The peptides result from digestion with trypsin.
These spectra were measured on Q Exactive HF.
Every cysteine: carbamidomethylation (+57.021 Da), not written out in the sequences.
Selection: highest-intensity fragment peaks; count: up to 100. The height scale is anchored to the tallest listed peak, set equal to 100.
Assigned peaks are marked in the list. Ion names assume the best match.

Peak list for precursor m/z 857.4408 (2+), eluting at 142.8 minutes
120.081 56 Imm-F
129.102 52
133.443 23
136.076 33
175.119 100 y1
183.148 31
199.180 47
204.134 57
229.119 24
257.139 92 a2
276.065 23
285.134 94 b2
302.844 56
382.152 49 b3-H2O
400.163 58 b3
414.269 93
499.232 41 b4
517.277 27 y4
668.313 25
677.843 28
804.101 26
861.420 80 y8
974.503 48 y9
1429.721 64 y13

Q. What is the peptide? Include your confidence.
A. HFDVQLIGGMVLNDR (prob. 0.99)

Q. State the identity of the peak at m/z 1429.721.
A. What appears at m/z 1429.721 is y13, namely the last 13 residues (DVQLIGGMVLNDR), charge 1+.

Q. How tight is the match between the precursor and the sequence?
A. Using the theoretical m/z of 857.4407, one obtains an error of +0.1 ppm.